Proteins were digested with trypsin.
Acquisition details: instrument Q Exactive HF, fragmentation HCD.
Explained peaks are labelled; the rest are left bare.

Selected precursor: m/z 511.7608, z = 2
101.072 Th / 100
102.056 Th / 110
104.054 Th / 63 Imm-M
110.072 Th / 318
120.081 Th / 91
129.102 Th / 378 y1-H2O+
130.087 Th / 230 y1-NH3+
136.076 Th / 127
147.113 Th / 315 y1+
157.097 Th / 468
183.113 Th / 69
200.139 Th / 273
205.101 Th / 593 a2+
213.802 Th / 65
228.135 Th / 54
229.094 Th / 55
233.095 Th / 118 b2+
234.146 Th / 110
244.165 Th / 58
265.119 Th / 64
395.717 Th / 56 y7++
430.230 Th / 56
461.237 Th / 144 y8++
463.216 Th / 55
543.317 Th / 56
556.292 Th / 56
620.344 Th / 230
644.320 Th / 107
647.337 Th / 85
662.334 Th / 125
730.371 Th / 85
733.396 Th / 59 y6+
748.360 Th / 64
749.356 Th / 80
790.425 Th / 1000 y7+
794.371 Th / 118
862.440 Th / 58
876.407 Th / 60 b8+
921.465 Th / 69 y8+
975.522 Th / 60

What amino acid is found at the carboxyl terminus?
K, that is, lysine.

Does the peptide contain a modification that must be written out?
No, nothing to report.

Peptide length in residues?
It has 9 residues.

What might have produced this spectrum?
TMGCIRVDK [secure]

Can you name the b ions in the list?
b2 and b8.

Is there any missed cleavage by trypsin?
1, on the C-terminal side of R6.

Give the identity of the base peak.
Assignment for m/z 790.425: y7+, i.e. the last 7 residues (GCIRVDK), charge 1+.